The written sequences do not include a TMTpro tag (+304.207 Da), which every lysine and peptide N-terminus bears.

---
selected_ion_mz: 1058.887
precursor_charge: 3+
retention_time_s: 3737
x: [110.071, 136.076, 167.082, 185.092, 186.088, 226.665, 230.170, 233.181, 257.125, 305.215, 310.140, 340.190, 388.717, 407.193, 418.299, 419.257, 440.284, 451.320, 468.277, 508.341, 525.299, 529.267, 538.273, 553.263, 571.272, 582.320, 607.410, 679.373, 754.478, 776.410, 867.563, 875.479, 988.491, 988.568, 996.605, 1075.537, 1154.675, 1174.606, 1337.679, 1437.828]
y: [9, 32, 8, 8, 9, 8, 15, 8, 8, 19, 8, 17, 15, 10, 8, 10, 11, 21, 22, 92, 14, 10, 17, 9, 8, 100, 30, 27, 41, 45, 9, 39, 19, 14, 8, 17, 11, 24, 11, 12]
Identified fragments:
| m/z | ion |
|---|---|
| 582.320 | b(3) |
| 508.341 | y(2) |
| 754.478 | y(4) |
| 136.076 | imm. Y |
| 607.410 | y(3) |
| 679.373 | b(4) |
| 1174.606 | b(9) |
| 468.277 | b(1) |
| 451.320 | y(1) |
| 305.215 | cleaved tag |
| 1075.537 | b(8) |
| 525.299 | b(2) |
| 1437.828 | y(11) |
| 440.284 | a(1) |
| 1154.675 | y(8) |
| 1337.679 | b(10) |
| 407.193 | int(PPPD) |
| 186.088 | int(GQ) |
| 867.563 | y(5) |
| 167.082 | int(PS-H2O) |
| 571.272 | int(PSVGTE) |
| 257.125 | int(QQ) |
| 185.092 | int(PS) |
| 310.140 | int(PPD) |
| 996.605 | y(6) |
Putative peptide: YGGPPPDSVYSGQQPSVGTEIFVGK (secure)
Modifications: only the fixed ones | Molecular formula: C132[13C]14H222N30[15N]4O44 | Explained intensity: 70% | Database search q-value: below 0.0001 | Protein: Heterogeneous nuclear ribonucleoprotein Q (SYNCRIP, O60506) | Taxon: Homo sapiens | Neutral mass: 3173.639 Da | Order not shown by the fragments: P5-S8, S11-Q14, P15-V17, G18-T19

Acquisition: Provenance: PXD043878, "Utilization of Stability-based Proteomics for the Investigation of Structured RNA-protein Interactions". The analysed material came from Homo sapiens. Sample details: strain: LNCaP; material: nuclear lysate. Proteins were cut into peptides with trypsin. Fragmentation: HCD; instrument: Orbitrap Exploris 480.